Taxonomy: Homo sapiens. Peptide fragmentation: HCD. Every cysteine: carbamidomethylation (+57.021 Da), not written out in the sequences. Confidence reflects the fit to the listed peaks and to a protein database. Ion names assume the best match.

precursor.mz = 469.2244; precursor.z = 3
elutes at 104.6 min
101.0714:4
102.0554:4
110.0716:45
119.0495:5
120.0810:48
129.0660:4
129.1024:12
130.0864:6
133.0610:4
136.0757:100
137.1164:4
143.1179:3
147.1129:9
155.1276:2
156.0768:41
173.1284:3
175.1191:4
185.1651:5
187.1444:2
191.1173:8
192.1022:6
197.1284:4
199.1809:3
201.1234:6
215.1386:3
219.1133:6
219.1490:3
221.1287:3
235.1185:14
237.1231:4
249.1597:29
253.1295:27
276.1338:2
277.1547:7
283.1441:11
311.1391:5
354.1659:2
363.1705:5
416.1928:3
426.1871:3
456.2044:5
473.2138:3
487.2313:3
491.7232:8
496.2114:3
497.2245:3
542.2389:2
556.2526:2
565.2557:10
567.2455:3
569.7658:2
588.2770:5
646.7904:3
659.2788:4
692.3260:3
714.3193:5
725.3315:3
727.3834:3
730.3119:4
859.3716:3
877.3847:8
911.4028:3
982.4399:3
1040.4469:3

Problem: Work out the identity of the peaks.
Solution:
101.07: int AG-CO
102.06: immonium E
110.07: immonium H
120.08: immonium F
129.07: int AG
136.08: immonium Y
156.08: y1
191.12: int FA-CO
219.11: int FA
235.12: y2-H2O
249.16: a2
253.13: y2
276.13: int FAG
277.15: b2
283.14: int YF-CO
311.14: int YF
354.17: y6-H2O²⁺
363.17: y6²⁺
416.19: y3
456.20: y8²⁺
473.21: int HTAY
487.23: y4
491.72: y9²⁺
556.25: y10-H2O²⁺
565.26: y10²⁺
588.28: y5
646.79: y11²⁺
725.33: y6
911.40: y8
982.44: y9

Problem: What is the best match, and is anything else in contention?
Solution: IYFAGEHTAYPH
Confidence in the match: secure
Competing matches: -

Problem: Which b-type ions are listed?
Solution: b2.

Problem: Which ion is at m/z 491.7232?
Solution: m/z 491.7232: y9²⁺, the last 9 residues (AGEHTAYPH), charge 2+.

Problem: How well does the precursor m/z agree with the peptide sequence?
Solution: The theoretical m/z is 469.2227, which gives an error of +3.6 ppm.